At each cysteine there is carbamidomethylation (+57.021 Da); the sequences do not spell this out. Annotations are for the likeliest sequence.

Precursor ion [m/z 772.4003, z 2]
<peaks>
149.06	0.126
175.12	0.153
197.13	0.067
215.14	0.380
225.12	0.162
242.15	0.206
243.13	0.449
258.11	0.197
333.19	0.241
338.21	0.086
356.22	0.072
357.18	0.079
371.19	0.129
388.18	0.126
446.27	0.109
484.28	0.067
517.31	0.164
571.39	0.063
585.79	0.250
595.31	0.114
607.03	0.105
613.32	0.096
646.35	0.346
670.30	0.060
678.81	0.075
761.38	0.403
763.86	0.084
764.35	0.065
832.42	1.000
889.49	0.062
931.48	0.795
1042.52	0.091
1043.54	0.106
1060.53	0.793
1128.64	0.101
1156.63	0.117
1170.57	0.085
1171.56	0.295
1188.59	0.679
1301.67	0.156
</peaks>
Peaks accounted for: y1 +R at 175.12, y3 +GT at 333.19, y4 +I at 446.27, y5 +A at 517.31, y6 +E at 646.35, y7 +D at 761.38, y8 +A at 832.42, y9 +V at 931.48, y10 +E at 1060.53, y11 +Q at 1188.59, y12 +I at 1301.67, b2 +EL at 243.13, b3 +I at 356.22, b4 +Q at 484.28, b5 +E at 613.32, y10-H2O at 1042.52, y11-H2O at 1170.57, y11-NH3 at 1171.56, y11-H2O++ at 585.79, b2-H2O at 225.12, b3-H2O at 338.21, b5-H2O at 595.31, a2 at 215.14, int. IQ at 242.15, int. QE at 258.11, int. QEV at 357.18, int. IQE at 371.19
Interpretation: ELIQEVADEAIGTR (99%)
PTMs: none | Chemical formula: C65H110N18O25 | Explained intensity: 87% | Bond coverage: 11 of 13 | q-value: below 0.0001 | From protein: Lysine--tRNA ligase 1 (lysS1, P9WFU9) | Protein positions: 290-303 | Residues whose order the peaks leave open: E1-L2, G12-T13

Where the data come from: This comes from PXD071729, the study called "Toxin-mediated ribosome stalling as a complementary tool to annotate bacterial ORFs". Source species: Mycobacterium tuberculosis H37Rv. The sample was digested using trypsin. Note that the instrument was Orbitrap Eclipse.